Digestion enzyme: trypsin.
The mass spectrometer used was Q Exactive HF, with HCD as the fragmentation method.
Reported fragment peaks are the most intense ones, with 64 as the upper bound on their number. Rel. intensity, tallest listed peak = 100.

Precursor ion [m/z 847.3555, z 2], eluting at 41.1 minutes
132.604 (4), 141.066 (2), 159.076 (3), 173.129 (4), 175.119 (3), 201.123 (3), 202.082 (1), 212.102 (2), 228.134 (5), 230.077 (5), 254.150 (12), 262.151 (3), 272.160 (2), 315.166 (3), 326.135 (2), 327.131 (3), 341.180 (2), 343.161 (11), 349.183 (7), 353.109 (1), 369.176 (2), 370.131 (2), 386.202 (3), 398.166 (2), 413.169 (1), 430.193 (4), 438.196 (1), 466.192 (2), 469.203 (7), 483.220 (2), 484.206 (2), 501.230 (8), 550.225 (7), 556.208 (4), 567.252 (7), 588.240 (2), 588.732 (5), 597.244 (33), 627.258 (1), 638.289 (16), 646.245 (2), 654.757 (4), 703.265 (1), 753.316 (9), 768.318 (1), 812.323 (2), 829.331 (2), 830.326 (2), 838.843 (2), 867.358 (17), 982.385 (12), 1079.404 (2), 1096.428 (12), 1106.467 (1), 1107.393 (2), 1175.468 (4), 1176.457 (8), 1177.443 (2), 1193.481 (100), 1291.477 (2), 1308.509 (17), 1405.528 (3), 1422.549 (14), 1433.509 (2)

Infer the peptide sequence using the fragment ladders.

With a charge of 2+, the precursor at m/z 847.3555 amounts to 1692.696 Da as a neutral molecule.

The y-ion series, read from the C-terminus, with a start of 19.018 (water plus a proton):
y1 175.119: +156.101 = R
y2 262.151: +87.032 = S
y3 349.183: +87.032 = S
y ion 567.252: +218.069 = perhaps A + M(+15.99), or M + S (order unknown)
y ion 638.289: +71.037 = A
y ion 753.316: +115.027 = D
y ion 867.358: +114.042 = N
y ion 982.385: +115.027 = D
y ion 1096.428: +114.043 = N
y ion 1193.481: +97.053 = P
y ion 1308.509: +115.028 = D
y ion 1422.549: +114.040 = N
What remains between the final y ion and the whole peptide (MH+)? 271.15 = a stretch of undetermined residues

b ladder (N-terminus first), start = proton (1.007):
b2 159.076: +158.069 = perhaps A + S, or G + T (order unknown)
b3 272.160: +113.084 = L/I
b4 386.202: +114.042 = N
b5 501.230: +115.028 = D

Sequence with mass gaps: [158.069]LNDPNDNDA[218.069]SSR. Mass does not tell L from I, so L stands for either.

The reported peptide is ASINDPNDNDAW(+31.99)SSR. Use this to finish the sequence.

158.069 = AS (calculated 158.069)
218.069 = W(+31.99) (calculated 218.069)
Total: 1692.698 Da calculated, 1692.696 Da from the precursor.

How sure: probable, 90%
Ion assignments:
- 1193.481: y10
- 597.244: y10^2+
- 867.358: y7
- 1308.509: y11
- 638.289: y5
- 1422.549: y12
- 254.150: b3-H2O
- 1096.428: y9
- 982.385: y8
- 343.161: internal IND
- 753.316: y6
- 1176.457: y10-NH3
- 501.230: b5
- 349.183: y3
- 567.252: y4
- 550.225: y4-NH3
- 228.134: internal IN
- 230.077: internal ND
- 588.732: y10-NH3^2+
- 1175.468: y10-H2O
- 654.757: y11^2+
- 430.193: internal SIND
- 173.129: internal SI-CO
- 386.202: b4
- 327.131: internal NDP
- 1405.528: y12-NH3
- 262.151: y2
- 201.123: internal SI
- 315.166: internal SIN
- 175.119: y1
- 159.076: b2
- 1079.404: y9-NH3
- 483.220: b5-H2O
- 484.206: b5-NH3
- 838.843: precursor-NH3^2+
- 588.240: y10-H2O^2+
- 272.160: b3
- 212.102: internal PN
- 1291.477: y11-NH3
- 369.176: b4-NH3
- 646.245: y11-NH3^2+
- 141.066: b2-H2O
- 703.265: y12-NH3^2+
- 202.082: internal ND-CO
- 768.318: y13^2+